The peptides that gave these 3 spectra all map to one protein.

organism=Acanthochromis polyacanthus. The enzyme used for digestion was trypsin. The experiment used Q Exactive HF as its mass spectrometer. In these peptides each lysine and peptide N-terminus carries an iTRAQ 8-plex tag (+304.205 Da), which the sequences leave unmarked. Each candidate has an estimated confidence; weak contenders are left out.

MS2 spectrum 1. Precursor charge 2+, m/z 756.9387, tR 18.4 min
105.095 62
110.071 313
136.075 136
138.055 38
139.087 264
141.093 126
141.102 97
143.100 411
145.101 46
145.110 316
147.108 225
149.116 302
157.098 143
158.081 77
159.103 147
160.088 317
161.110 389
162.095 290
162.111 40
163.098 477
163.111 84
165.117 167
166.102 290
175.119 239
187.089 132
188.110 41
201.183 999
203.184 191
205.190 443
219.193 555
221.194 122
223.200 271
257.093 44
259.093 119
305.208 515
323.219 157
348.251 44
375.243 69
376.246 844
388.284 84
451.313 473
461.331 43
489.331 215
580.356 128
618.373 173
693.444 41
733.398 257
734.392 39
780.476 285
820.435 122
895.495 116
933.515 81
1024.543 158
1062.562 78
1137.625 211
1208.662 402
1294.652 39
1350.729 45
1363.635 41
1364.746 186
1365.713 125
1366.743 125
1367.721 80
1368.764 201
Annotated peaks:
y1 +K: 451.313
y2 +E: 580.356
y3 +I: 693.444
y4 +S: 780.476
y5 +D: 895.495
y6 +E: 1024.543
y7 +I: 1137.625
b1 +A: 376.246
b2 +I: 489.331
b3 +E: 618.373
b4 +D: 733.398
b5 +S: 820.435
b6 +I: 933.515
b7 +E: 1062.562
a1: 348.251
a2: 461.331
whole tag: 305.208
Top hit: AIEDSIEK (confident, 99%)

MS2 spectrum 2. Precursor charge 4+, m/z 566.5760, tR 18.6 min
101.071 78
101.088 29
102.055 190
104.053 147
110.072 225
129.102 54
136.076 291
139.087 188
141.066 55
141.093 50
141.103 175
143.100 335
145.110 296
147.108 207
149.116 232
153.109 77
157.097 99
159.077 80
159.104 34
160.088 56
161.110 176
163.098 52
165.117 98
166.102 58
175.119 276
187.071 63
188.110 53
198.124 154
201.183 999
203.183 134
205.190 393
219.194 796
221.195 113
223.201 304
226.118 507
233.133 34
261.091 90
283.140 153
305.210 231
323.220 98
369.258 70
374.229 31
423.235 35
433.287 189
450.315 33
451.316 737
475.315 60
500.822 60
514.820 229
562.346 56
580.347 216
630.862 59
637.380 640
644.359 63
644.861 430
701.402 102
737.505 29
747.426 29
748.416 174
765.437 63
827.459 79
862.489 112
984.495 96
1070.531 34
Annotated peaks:
y1 +K: 451.316
y3 +GE: 637.380
y4 +Q: 765.437
y5 +P: 862.489
b1 +K: 737.505
b1++: 369.258
b2++ +Q: 433.287
b3++ +Y: 514.820
b5++ +ME: 644.861
b6++ +L: 701.402
y2-H2O: 562.346
y4-H2O: 747.426
y4-NH3: 748.416
y5-NH3++: 423.235
int PQG: 283.140
imm. Q: 101.071
imm. E: 102.055
imm. M: 104.053
imm. Y: 136.076
whole tag: 305.210
Top hit: KQYMELPQGEK (confident, 99%)

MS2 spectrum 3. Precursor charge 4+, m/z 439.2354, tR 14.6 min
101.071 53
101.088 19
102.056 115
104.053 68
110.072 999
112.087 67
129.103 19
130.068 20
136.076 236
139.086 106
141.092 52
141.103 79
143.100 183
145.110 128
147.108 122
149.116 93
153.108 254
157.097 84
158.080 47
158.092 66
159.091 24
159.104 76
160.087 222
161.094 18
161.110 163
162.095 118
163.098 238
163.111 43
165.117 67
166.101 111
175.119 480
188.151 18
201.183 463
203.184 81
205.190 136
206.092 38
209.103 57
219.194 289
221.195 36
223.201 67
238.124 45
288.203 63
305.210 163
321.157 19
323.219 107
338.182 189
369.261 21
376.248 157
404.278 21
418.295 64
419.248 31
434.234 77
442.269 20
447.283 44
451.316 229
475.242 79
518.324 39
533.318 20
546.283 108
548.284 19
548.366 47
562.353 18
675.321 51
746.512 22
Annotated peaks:
y1 +R: 175.119
y2 +Y: 338.182
y3 +H: 475.242
y3++: 238.124
y4 +A: 546.283
y5 +E: 675.321
b1 +A: 376.248
b5++: 434.234
y1-NH3: 158.092
y2-NH3: 321.157
imm. E: 102.056
imm. H: 110.072
imm. R-NH3: 112.087
imm. Y: 136.076
Top hit: AYGRDIVEAHYR (confident, 99%)

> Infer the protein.
Glutamine synthetase (A0A3Q1FN34).

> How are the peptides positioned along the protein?
KQYMELPQGEK (15-25), AYGRDIVEAHYR (170-181), AIEDSIEK (269-276).

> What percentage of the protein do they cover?
A total of 31 of 371 residues (8%).